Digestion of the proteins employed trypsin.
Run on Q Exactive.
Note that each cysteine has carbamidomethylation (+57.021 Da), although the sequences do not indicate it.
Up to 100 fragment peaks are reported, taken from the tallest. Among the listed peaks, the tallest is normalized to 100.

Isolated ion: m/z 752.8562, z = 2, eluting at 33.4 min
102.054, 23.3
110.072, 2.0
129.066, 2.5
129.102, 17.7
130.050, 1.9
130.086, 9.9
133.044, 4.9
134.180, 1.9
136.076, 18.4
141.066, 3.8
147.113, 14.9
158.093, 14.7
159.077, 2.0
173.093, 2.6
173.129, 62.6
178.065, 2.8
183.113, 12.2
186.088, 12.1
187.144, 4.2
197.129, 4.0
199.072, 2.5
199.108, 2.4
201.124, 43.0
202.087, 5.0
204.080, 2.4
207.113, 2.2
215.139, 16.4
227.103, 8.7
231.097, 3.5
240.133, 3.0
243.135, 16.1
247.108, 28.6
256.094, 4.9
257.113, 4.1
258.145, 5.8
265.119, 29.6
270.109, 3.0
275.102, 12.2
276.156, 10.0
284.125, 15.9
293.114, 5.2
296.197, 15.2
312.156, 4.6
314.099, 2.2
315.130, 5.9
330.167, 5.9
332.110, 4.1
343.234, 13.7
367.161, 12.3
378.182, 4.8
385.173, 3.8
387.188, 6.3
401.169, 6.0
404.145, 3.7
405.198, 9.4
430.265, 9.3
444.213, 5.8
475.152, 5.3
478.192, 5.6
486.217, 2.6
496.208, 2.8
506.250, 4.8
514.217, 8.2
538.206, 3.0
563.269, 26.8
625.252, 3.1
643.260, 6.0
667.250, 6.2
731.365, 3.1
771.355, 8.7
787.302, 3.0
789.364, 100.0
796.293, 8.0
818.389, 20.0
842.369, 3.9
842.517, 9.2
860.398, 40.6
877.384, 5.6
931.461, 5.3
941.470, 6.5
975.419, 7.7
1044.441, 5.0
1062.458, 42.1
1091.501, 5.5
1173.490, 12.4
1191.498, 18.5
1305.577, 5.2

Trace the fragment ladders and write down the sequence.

For the precursor at m/z 752.8562 in charge state 2+, the neutral mass is 1503.698 Da.

y-ion series, C-terminus onward, starting at 19.018 (water plus a proton):
y1 147.113: +128.095 = K
y2 276.156: +129.043 = E
y3 405.198: +129.042 = E
y4 506.250: +101.052 = T
y5 563.269: +57.019 = G
y7 789.364: +226.095 = a gap consistent with E + P
y8 860.398: +71.034 = A
y9 975.419: +115.021 = D
y10 1062.458: +87.039 = S
y11 1191.498: +129.040 = E
Step from the final y ion to the whole peptide (MH+): 313.21 = an unresolved gap

These steps get as far as <313.21>ESDA<226.095>GTEEK, leaving the gaps open.

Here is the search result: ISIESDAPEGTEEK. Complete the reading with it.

313.21 = ISI (calculated 313.200)
226.095 = PE (calculated 226.095)
Peptide mass: 1503.694 Da (calculated).

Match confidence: very high
Labelled peaks: y1 (147.113), y2 (276.156), y3 (405.198), y4 (506.250), y5 (563.269), y7 (789.364), y8 (860.398), y9 (975.419), y10 (1062.458), y11 (1191.498), b2 (201.124), y1-H2O (129.102), y1-NH3 (130.086), y2-H2O (258.145), y3-H2O (387.188), y7-H2O (771.355), y10-H2O (1044.441), y11-H2O (1173.490), b2-H2O (183.113), b3-H2O (296.197), a2 (173.129), int. GT-H2O (141.066), int. GT (159.077), int. PE-CO (199.108), int. IE-CO (215.139), int. PE (227.103), int. TE (231.097), int. IE (243.135), int. DAP (284.125), int. SIE-H2O (312.156), int. ESD-H2O (314.099), int. SIE (330.167), int. ESD (332.110), int. PEGT (385.173), int. PEGTE (514.217), int. PEGTEE (643.260), imm. E (102.054)